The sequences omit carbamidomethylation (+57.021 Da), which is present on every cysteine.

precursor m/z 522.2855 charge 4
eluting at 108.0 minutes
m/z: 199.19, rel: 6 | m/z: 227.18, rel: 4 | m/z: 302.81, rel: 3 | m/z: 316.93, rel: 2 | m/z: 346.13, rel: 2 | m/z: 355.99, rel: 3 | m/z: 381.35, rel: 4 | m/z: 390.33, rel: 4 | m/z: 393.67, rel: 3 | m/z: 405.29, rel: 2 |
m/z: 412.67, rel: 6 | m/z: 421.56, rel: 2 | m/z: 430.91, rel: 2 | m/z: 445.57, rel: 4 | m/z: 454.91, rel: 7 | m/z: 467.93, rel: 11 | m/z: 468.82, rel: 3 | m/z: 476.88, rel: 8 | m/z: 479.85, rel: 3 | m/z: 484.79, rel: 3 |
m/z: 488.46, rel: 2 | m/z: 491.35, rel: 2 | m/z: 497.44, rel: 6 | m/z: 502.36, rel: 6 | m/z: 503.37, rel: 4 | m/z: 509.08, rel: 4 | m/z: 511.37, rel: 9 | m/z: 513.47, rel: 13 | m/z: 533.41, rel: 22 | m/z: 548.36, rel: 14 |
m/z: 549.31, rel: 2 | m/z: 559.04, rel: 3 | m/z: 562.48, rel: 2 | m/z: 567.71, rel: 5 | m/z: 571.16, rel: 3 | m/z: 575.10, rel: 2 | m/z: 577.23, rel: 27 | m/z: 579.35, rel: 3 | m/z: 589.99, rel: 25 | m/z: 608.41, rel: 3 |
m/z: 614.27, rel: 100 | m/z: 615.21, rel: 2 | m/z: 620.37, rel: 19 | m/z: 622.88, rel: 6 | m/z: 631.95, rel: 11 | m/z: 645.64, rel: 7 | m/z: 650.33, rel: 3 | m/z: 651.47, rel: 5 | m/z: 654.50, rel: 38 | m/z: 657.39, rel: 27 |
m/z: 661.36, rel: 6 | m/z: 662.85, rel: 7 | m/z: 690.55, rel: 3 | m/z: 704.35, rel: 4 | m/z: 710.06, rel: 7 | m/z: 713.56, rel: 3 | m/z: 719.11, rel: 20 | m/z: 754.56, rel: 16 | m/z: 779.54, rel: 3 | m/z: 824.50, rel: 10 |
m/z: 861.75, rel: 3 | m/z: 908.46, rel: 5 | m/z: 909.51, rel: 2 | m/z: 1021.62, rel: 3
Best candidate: VQHLTAEEIIQYISDAKK (99%)
Molecular formula: C93H152N24O30
Mass error: +1.1 ppm
Matched intensity: 45%
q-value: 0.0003
Source protein: 2,3,4,5-tetrahydropyridine-2,6-dicarboxylate N-acetyltransferase (dapH, A6QGU8)
Location: 2-19
Protein's organism: Staphylococcus aureus
Annotation:
m/z: 199.19, rel: 6, assignment: ? | m/z: 227.18, rel: 4, assignment: ? | m/z: 302.81, rel: 3, assignment: ? | m/z: 316.93, rel: 2, assignment: ? | m/z: 346.13, rel: 2, assignment: ? | m/z: 355.99, rel: 3, assignment: ? | m/z: 381.35, rel: 4, assignment: ? | m/z: 390.33, rel: 4, assignment: ? | m/z: 393.67, rel: 3, assignment: ? | m/z: 405.29, rel: 2, assignment: ? |
m/z: 412.67, rel: 6, assignment: ? | m/z: 421.56, rel: 2, assignment: ? | m/z: 430.91, rel: 2, assignment: ? | m/z: 445.57, rel: 4, assignment: ? | m/z: 454.91, rel: 7, assignment: ? | m/z: 467.93, rel: 11, assignment: ? | m/z: 468.82, rel: 3, assignment: ? | m/z: 476.88, rel: 8, assignment: y8^2 | m/z: 479.85, rel: 3, assignment: ? | m/z: 484.79, rel: 3, assignment: ? |
m/z: 488.46, rel: 2, assignment: ? | m/z: 491.35, rel: 2, assignment: ? | m/z: 497.44, rel: 6, assignment: ? | m/z: 502.36, rel: 6, assignment: ? | m/z: 503.37, rel: 4, assignment: ? | m/z: 509.08, rel: 4, assignment: ? | m/z: 511.37, rel: 9, assignment: b9^2 | m/z: 513.47, rel: 13, assignment: ? | m/z: 533.41, rel: 22, assignment: y9^2 | m/z: 548.36, rel: 14, assignment: y5 |
m/z: 549.31, rel: 2, assignment: y5 isotope | m/z: 559.04, rel: 3, assignment: ? | m/z: 562.48, rel: 2, assignment: ? | m/z: 567.71, rel: 5, assignment: ? | m/z: 571.16, rel: 3, assignment: ? | m/z: 575.10, rel: 2, assignment: ? | m/z: 577.23, rel: 27, assignment: ? | m/z: 579.35, rel: 3, assignment: b5 | m/z: 589.99, rel: 25, assignment: y10^2 | m/z: 608.41, rel: 3, assignment: ? |
m/z: 614.27, rel: 100, assignment: ? | m/z: 615.21, rel: 2, assignment: ? | m/z: 620.37, rel: 19, assignment: y16^3 | m/z: 622.88, rel: 6, assignment: ? | m/z: 631.95, rel: 11, assignment: b11^2 | m/z: 645.64, rel: 7, assignment: ? | m/z: 650.33, rel: 3, assignment: b6 | m/z: 651.47, rel: 5, assignment: ? | m/z: 654.50, rel: 38, assignment: y11^2 | m/z: 657.39, rel: 27, assignment: y17-18^3 or y17-17^3 |
m/z: 661.36, rel: 6, assignment: y6 | m/z: 662.85, rel: 7, assignment: ? | m/z: 690.55, rel: 3, assignment: ? | m/z: 704.35, rel: 4, assignment: ? | m/z: 710.06, rel: 7, assignment: ? | m/z: 713.56, rel: 3, assignment: b12^2 | m/z: 719.11, rel: 20, assignment: y12^2 | m/z: 754.56, rel: 16, assignment: y13^2 | m/z: 779.54, rel: 3, assignment: b7 | m/z: 824.50, rel: 10, assignment: y7 |
m/z: 861.75, rel: 3, assignment: ? | m/z: 908.46, rel: 5, assignment: b8 | m/z: 909.51, rel: 2, assignment: b8 isotope | m/z: 1021.62, rel: 3, assignment: b9

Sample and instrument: Sample source (organism): Staphylococcus aureus subsp. aureus str. Newman. Cleavage enzyme: trypsin. Method used for fragmentation: CID. Fragment tolerance: 0.5 m/z.